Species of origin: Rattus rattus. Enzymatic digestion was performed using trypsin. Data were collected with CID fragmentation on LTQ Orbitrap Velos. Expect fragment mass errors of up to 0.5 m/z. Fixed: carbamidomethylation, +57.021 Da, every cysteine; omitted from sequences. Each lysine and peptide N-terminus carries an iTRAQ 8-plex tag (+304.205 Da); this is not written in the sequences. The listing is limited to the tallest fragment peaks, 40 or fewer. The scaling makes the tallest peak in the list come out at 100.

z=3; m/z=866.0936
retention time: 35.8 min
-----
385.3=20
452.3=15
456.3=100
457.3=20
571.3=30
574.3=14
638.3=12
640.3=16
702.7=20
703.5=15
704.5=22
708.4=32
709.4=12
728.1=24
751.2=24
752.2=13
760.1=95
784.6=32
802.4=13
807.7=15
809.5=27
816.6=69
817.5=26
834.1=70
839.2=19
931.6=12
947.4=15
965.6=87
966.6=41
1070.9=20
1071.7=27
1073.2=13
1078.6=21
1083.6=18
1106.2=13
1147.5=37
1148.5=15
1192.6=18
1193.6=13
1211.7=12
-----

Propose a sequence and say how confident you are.
M[+15.9949]HDLNTDQENLVGTHDAPIR, firm

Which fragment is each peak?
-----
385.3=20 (y(3))
452.3=15 (b(1))
456.3=100 (y(4))
457.3=20 (y(4) isotope)
571.3=30 (y(5) or b(2)-H2O)
574.3=14 (b(7)^2+)
638.3=12 (b(8)^2+)
640.3=16 (unassigned)
702.7=20 (unassigned)
703.5=15 (unassigned)
704.5=22 (b(3))
708.4=32 (y(6))
709.4=12 (y(6) isotope)
728.1=24 (unassigned)
751.2=24 (unassigned)
752.2=13 (unassigned)
760.1=95 (b(10)^2+)
784.6=32 (unassigned)
802.4=13 (unassigned)
807.7=15 (unassigned)
809.5=27 (y(7))
816.6=69 (b(11)^2+)
817.5=26 (unassigned)
834.1=70 (unassigned)
839.2=19 (unassigned)
931.6=12 (b(5))
947.4=15 (y(17)^2+ or y(9)-H2O)
965.6=87 (y(9))
966.6=41 (y(9) isotope)
1070.9=20 (unassigned)
1071.7=27 (unassigned)
1073.2=13 (y(19)^2+)
1078.6=21 (y(10))
1083.6=18 (unassigned)
1106.2=13 (unassigned)
1147.5=37 (b(7))
1148.5=15 (b(7) isotope)
1192.6=18 (y(11))
1193.6=13 (y(11) isotope)
1211.7=12 (b(19)^2+)
-----

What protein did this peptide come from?
BUB3 mitotic checkpoint protein (Bub3, A0A8I5ZYB5, Rattus norvegicus), residues 81 to 100.

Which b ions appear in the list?
b1, b3, b5, b7, b8, b10, b11 and b19.